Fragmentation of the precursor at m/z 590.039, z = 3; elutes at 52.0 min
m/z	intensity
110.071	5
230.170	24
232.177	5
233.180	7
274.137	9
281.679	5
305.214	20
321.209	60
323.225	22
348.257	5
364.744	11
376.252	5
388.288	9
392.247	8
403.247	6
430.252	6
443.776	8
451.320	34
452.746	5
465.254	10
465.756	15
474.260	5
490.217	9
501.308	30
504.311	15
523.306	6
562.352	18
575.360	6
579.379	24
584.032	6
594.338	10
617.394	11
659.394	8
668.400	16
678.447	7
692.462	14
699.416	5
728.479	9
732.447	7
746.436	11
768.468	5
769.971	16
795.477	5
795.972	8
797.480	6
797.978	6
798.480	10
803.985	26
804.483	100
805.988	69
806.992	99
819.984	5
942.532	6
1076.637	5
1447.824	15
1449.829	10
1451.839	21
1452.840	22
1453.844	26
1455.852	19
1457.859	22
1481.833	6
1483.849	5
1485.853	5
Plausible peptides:
1. [+304.2071]-SVASRATVLQK[+304.2071] (90%)
Chemical formula: C65[13C]14H140N18[15N]4O22
Matched intensity: 15%
Source protein: Dolichyl-diphosphooligosaccharide--protein glycosyltransferase subunit 2 (RPN2, P04844)
Taxon: Homo sapiens
Observed mass: 1767.095 Da
Order taken from the database: V2-A3, S4-R5, A6-V8
Explained peaks: y(2)-NH3++ at 281.679, tag ion at 305.214, b(1) at 392.247, b(5)++ at 403.247, b(6)-NH3++ at 430.252, y(1) at 451.320, b(3) at 562.352, y(2) at 579.379, precursor-H2O+++ at 584.032, b(10)++ at 659.394, y(3) at 692.462, b(8) at 1076.637

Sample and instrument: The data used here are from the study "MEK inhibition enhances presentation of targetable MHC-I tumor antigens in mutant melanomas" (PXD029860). The specimen is from Homo sapiens. The sample: strain: SK-MEL-28; material: melanoma cells. For digestion, trypsin was used. Instrument: Orbitrap Exploris 480; fragmentation: HCD.